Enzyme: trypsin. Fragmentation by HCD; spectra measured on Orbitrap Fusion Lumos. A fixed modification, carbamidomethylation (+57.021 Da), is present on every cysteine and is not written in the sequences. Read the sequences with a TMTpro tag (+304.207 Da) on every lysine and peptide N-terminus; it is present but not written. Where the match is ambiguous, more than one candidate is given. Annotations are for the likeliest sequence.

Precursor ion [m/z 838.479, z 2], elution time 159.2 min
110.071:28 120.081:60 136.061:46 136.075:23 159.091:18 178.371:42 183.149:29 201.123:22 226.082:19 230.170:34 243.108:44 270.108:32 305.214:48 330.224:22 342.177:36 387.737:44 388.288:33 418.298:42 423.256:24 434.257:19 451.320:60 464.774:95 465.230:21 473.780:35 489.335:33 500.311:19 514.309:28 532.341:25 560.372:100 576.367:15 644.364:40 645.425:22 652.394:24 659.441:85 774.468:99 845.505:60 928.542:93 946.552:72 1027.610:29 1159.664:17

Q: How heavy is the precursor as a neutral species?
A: The neutral mass is 1674.943 Da, from (m/z − 1.00728) × 2.

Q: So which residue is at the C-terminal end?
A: Serine [S].

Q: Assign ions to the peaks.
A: [(305.21, "whole tag"), (342.18, "int(VNQ)"), (418.30, "b1"), (489.34, "b2"), (560.37, "b3"), (659.44, "b4"), (774.47, "b5"), (845.51, "b6"), (928.54, "b7-H2O"), (946.55, "b7"), (1027.61, "b8-H2O"), (1159.66, "b9")]

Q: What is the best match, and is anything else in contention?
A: LAAVDATVNQVLAS 99%